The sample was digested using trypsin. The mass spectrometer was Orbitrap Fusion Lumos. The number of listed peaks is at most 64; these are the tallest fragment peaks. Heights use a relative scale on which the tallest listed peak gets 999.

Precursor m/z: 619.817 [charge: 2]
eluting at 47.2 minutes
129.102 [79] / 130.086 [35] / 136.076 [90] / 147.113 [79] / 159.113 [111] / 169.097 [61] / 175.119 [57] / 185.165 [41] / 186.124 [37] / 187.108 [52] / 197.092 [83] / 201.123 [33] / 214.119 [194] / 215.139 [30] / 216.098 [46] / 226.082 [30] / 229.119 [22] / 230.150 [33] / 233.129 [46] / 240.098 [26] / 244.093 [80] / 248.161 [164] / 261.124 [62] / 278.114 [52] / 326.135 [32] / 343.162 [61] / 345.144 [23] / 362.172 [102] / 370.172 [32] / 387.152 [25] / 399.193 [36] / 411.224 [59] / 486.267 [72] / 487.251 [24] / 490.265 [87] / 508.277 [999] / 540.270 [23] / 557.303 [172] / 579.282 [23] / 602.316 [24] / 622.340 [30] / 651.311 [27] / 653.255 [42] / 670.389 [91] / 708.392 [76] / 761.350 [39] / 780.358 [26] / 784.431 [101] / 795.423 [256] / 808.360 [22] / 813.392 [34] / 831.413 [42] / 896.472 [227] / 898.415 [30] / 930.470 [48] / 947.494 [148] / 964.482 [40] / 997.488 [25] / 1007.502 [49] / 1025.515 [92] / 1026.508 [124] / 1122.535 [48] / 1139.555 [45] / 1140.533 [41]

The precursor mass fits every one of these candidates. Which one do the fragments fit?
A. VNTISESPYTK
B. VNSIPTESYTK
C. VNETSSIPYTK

C: VNETSSIPYTK. A count of matched b and y ions gives 7 for A, 6 for B and 11 for C.

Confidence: near certain, 99%
Assignments: 129.102 [y1-18]; 130.086 [y1-17]; 136.076 [imm Y]; 147.113 [y1]; 186.124 [a2]; 197.092 [b2-17]; 201.123 [SI internal]; 214.119 [b2]; 216.098 [NE-28 internal]; 226.082 [NE-18 internal]; 230.150 [y2-18]; 233.129 [PY-28 internal]; 244.093 [NE internal]; 248.161 [y2]; 261.124 [PY internal]; 326.135 [b3-17]; 343.162 [b3]; 362.172 [PYT internal]; 411.224 [y3]; 490.265 [y4-18]; 508.277 [y4]; 708.392 [y6]; 795.423 [y7]; 896.472 [y8]; 1007.502 [y9-18]; 1025.515 [y9]; 1122.535 [y10-17]; 1139.555 [y10]